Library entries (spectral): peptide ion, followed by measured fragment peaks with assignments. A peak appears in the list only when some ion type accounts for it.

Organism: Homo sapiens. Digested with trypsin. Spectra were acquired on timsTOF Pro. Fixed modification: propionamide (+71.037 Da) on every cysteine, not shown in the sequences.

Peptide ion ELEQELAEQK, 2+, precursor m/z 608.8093
257.161 12 [y2-H2O]
354.166 13 [b3-H2O]
386.206 16 [y3-H2O]
404.214 27 [y3]
458.224 18 [y4-NH3]
475.253 83 [y4]
588.334 81 [y5]
611.265 20 [b5-H2O]
629.280 13 [b5]
699.371 13 [y6-H2O]
717.378 100 [y6]
827.421 23 [y7-H2O]
828.408 34 [y7-NH3]
845.435 79 [y7]
956.464 34 [y8-H2O]
974.479 55 [y8]
Probability: 0.99

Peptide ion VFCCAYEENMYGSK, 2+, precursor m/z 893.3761
291.169 38 [y3]
421.196 63 [b3]
454.233 34 [y4]
583.206 52 [internal CCAY]
585.271 49 [y5]
699.315 34 [y6]
770.304 100 [y12 2+]
828.361 61 [y7]
829.341 36 [b6]
1120.458 96 [y9]
1191.500 71 [y10]
1365.554 27 [y11]
Probability: 0.99

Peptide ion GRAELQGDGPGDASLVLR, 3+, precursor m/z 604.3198
214.133 6 [b2]
341.147 8 [internal PGDA]
387.273 28 [y3]
414.211 21 [b4]
464.268 64 [y9 2+]
492.781 13 [y10 2+]
500.360 20 [y4]
510.749 7 [b11-H2O 2+]
527.296 46 [b5]
568.759 6 [b12-NH3 2+]
587.390 100 [y5]
598.316 26 [p-H2O 3+]
627.358 7 [a6]
655.355 58 [b6]
658.426 87 [y6]
695.356 7 [b7-NH3]
712.373 30 [b7]
773.451 49 [y7]
810.378 7 [b8-NH3]
827.401 60 [b8]
830.471 89 [y8]
856.427 8 [a9]
867.405 12 [b9-NH3]
884.422 81 [b9]
927.523 31 [y9]
984.544 28 [y10]
1138.583 8 [y12-H2O]
1156.590 18 [y12]
Probability: 0.99